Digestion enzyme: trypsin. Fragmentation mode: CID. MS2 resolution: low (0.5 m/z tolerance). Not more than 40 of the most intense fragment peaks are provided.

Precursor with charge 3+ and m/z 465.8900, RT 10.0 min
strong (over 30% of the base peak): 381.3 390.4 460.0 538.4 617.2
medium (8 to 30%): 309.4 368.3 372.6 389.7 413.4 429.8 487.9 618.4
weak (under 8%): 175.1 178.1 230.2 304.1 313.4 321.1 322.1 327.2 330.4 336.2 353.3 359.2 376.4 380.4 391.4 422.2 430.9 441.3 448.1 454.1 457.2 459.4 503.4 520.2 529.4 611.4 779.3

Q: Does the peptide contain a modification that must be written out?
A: Yes, specifically carbamidomethylation on C1, carbamidomethylation on C2 and a TMT 6/10/11-plex tag on K4.

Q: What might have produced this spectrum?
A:
1. C(+57.02)C(+57.02)TK(+229.16)PESER (99%)

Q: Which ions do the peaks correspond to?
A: 390.4 is b4++, 617.2 is y5, 460.0 is parent-H2O+++, 381.3 is b4-H2O++, 538.4 is y7++, 487.9 is y6++, 429.8 is b5-H2O++, 309.4 is y5++, 321.1 is b2, 422.2 is b3, 529.4 is y7-H2O++, 611.4 is b8++, 503.4 is b6++, 520.2 is y4

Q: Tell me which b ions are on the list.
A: b2, b3, b4, b6 and b8.

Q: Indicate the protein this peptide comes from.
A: Albumin (ALB, P02769, Bos taurus), residues 460 to 468.

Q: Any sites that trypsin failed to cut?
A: There are none.

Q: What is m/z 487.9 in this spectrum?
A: The signal at m/z 487.9 corresponds to y6++, namely the last 6 residues (KPESER), charge 2+.